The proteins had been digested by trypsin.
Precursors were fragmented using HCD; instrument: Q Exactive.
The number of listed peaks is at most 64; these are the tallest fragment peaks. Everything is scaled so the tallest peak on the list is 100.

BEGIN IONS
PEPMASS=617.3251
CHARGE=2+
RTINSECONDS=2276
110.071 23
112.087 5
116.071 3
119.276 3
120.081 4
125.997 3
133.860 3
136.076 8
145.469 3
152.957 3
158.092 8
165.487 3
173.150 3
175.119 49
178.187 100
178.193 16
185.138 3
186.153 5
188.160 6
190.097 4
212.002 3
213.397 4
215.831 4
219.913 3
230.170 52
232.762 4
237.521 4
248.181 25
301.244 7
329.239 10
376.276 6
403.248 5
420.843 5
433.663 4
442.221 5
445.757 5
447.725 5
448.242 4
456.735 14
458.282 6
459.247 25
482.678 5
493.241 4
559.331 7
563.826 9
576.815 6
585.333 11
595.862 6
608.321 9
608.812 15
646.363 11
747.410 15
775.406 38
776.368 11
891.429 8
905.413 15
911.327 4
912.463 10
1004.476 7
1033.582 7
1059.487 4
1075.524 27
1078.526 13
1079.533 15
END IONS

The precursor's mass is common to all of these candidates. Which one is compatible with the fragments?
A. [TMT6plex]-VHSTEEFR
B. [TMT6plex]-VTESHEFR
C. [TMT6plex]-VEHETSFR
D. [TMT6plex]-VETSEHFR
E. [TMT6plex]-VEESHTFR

Answer: D

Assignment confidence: 99%
Fragment ions: 175.119 y1, 459.247 y3, 776.368 y6, 905.413 y7, 329.239 b1, 458.282 b2, 559.331 b3, 646.363 b4, 775.406 b5, 912.463 b6, 456.735 b6^2, 158.092 y1-17, 442.221 y3-17, 301.244 a1, 747.410 a5, 608.321 parent-18^2, 608.812 parent-17^2, 110.071 imm(H), 112.087 imm(R-17), 120.081 imm(F), 230.170 tag ion